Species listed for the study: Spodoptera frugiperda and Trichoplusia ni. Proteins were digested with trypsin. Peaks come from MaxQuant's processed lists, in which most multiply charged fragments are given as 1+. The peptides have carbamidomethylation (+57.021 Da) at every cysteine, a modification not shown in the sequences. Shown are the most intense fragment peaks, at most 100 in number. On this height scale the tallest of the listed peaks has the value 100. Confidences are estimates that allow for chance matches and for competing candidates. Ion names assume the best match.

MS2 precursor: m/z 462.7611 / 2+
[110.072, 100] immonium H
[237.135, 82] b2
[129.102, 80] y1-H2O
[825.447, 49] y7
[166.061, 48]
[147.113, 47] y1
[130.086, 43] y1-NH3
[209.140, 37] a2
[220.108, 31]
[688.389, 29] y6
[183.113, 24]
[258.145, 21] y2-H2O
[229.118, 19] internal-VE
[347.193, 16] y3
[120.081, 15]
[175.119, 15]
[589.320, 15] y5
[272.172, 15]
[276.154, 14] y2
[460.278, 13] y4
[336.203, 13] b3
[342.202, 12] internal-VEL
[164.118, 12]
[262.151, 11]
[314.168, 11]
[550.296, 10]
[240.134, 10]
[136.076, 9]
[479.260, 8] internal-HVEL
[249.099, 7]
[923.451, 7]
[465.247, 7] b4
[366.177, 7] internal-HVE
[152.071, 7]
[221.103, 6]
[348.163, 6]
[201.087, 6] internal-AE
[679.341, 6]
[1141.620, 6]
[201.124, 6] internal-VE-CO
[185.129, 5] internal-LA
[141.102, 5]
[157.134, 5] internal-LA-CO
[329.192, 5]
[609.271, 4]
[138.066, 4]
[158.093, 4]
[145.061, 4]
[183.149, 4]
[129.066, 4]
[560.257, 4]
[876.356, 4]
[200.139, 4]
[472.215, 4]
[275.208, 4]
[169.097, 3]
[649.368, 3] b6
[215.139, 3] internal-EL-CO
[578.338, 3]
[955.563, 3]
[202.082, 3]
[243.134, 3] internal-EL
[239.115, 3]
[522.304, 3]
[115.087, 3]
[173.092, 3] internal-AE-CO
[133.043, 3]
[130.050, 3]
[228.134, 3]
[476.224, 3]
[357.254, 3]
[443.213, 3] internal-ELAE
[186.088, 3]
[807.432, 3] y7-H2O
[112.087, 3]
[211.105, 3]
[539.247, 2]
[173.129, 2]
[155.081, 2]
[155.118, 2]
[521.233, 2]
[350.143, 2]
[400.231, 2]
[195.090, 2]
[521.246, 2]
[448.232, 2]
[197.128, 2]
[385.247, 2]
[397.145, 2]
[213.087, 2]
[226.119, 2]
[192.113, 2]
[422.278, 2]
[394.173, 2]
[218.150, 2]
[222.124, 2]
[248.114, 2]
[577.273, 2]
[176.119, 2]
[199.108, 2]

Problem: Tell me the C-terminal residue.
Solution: Lysine, K.

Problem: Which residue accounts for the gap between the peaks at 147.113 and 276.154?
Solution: Gap of 129.041 observed, consistent with residue mass 129.043 for glutamate (E).

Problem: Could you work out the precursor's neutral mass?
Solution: Applying (m/z − 1.00728) × 2 yields 923.508 Da.

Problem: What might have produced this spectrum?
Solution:
1. VHVELAEK 0.99

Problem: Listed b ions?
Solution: b2, b3, b4 and b6.